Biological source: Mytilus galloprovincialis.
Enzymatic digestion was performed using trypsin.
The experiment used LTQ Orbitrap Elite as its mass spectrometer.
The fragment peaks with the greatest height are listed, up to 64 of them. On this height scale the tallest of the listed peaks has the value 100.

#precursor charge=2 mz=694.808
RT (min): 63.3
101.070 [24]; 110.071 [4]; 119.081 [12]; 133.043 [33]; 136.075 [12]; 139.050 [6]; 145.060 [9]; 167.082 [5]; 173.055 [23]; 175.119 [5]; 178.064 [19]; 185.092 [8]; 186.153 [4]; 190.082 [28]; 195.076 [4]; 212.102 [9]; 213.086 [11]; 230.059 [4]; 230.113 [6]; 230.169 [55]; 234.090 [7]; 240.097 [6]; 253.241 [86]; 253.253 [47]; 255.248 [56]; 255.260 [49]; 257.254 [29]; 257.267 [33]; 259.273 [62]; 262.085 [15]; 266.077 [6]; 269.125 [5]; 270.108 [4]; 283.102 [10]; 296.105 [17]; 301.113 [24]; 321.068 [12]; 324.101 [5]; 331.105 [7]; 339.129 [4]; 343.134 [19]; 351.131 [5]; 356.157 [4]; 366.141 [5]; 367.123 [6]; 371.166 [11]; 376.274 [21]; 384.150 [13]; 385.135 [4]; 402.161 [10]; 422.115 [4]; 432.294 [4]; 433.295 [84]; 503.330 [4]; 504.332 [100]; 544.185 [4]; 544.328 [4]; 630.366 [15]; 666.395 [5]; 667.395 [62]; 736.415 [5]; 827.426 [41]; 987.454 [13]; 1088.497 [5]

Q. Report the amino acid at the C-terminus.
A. The residue is lysine (K).

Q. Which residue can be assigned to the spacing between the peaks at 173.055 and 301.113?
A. A gap of 128.058 fits glutamine (Q), residue mass 128.059.

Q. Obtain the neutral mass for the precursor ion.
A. Taking the proton mass 1.00728 off the m/z and then multiplying by 2 gives 1387.601 Da.

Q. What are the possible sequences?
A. DGQTC(cam)C(cam)YAGK(tmt)
Confidence: 0.99

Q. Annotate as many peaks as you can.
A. 101.070 Q immonium | 133.043 C(cam) immonium | 136.075 Y immonium | 145.060 a2 | 173.055 b2 | 230.169 tag ion | 283.102 b3-H2O | 301.113 b3 | 376.274 y1 | 384.150 b4-H2O | 385.135 b4-NH3 | 402.161 b4 | 422.115 internal TC(cam)C(cam) | 433.295 y2 | 504.332 y3 | 544.185 b5-H2O | 667.395 y4 | 827.426 y5 | 987.454 y6 | 1088.497 y7

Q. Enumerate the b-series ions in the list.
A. b2, b3 and b4.

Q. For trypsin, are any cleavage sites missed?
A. There are none.